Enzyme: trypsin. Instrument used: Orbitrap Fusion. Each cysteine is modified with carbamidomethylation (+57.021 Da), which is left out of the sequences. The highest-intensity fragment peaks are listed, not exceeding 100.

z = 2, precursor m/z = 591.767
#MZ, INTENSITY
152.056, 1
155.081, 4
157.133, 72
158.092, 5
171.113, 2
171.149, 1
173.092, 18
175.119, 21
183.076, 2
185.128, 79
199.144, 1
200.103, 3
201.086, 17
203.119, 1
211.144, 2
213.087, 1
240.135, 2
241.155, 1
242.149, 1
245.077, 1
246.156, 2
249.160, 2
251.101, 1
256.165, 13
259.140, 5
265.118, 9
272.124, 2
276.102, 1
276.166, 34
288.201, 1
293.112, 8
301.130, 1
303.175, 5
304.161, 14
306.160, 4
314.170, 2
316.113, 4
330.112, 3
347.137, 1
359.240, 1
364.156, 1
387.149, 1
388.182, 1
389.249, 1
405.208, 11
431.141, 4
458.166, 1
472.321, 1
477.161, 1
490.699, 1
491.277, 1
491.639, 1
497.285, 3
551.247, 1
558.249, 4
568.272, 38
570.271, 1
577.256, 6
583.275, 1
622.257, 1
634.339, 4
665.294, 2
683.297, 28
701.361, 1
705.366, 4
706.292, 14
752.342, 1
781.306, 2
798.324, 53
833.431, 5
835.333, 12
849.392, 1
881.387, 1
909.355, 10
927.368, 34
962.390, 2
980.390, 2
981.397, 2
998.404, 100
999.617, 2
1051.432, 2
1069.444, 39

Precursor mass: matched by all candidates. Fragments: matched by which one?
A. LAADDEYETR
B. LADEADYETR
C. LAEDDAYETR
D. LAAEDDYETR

The answer is D. The b and y ion matches total 9 for A, 8 for B, 8 for C and 11 for D.

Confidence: 0.99
Peaks accounted for:
- a2, 157.133
- y1-NH3, 158.092
- internal AE-CO, 173.092
- y1, 175.119
- internal AE-H2O, 183.076
- b2, 185.128
- internal AE, 201.086
- internal ED, 245.077
- b3, 256.165
- y2-NH3, 259.140
- internal YE-CO, 265.118
- internal AAE, 272.124
- y2, 276.166
- internal YE, 293.112
- internal AED, 316.113
- internal AAED, 387.149
- y3-NH3, 388.182
- y3, 405.208
- internal AEDD, 431.141
- y8-H2O++, 490.699
- y4-NH3, 551.247
- y4, 568.272
- y5-H2O, 665.294
- y5, 683.297
- y6-NH3, 781.306
- y6, 798.324
- y7-H2O, 909.355
- y7, 927.368
- y8-H2O, 980.390
- y8-H2O 13C, 981.397
- y8, 998.404
- y9-H2O, 1051.432
- y9, 1069.444